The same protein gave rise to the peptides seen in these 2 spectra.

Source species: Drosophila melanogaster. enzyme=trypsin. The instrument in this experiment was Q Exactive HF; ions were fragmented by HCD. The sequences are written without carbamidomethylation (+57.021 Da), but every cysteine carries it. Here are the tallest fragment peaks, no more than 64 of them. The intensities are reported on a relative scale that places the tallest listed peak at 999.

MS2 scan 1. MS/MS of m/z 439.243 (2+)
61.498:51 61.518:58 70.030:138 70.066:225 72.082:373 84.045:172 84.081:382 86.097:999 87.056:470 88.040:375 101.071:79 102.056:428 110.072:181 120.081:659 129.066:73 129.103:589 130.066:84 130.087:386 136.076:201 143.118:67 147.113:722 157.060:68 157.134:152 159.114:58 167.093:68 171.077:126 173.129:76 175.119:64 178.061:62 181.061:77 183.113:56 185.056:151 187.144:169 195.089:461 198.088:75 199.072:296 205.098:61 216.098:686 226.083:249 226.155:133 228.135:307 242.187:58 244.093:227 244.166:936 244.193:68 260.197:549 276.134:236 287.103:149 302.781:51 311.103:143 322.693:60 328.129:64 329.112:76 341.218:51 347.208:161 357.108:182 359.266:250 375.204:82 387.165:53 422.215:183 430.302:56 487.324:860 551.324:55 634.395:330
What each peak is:
147.113,y1 +K
260.197,y2 +L
359.266,y3 +V
430.302,y4 +A
487.324,y5 +G
244.166,y5^2+
634.395,y6 +F
244.093,b2 +NE
129.103,y1-18
130.087,y1-17
242.187,y2-18
226.083,b2-18
87.056,a1
216.098,a2
101.071,int(GA-28)
129.066,int(GA)
205.098,int(FG)
228.135,int(GAV)
276.134,int(FGA)
341.218,int(GAVL)
375.204,int(FGAV)
72.082,immonium V
84.045,immonium E-18
84.081,immonium K-17
86.097,immonium L/I
102.056,immonium E
120.081,immonium F
Sequence: NEFGAVLK (0.99)

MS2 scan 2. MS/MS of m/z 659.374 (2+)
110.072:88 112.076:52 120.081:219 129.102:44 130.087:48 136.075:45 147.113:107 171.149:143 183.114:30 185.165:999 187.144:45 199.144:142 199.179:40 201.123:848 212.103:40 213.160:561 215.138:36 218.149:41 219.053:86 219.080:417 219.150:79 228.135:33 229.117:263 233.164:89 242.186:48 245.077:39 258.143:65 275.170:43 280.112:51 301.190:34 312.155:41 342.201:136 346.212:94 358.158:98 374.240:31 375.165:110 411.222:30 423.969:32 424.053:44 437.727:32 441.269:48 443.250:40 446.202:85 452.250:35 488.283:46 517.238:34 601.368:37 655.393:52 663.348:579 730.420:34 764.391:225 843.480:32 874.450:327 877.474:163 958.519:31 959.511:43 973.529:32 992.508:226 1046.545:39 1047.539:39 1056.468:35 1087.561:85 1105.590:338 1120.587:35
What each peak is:
147.113,y1 +K
218.149,y2 +A
452.250,y4 +YA
663.348,y6 +PN
764.391,y7 +T
877.474,y8 +L
992.508,y9 +D
1105.590,y10 +L
213.160,b2 +VI
441.269,b4 +LD
655.393,b6 +LT
129.102,y1-18
130.087,y1-17
201.123,y2-17
1087.561,y10-18
185.165,a2
187.144,int(LT-28)
212.103,int(PN)
215.138,int(LT)
342.201,int(ILD)
375.165,int(PNY)
443.250,int(LDLT)
446.202,int(PNYA)
517.238,int(PNYAA)
136.075,immonium Y
Sequence: VILDLTPNYAAK (0.99)
Likely interfering peptide: DIEDLELNVQK [z=2] - b2 229.117, y2 275.170, b3 358.158, y3 374.240, y4 488.283, y5 601.368, y8 958.519

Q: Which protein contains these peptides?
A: alpha-glucosidase (CD98hc, A0A0B4KGE4).

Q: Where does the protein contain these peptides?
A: VILDLTPNYAAK (247-258), NEFGAVLK (327-334).

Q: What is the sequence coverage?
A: Together they cover 20 out of 629 residues (3%).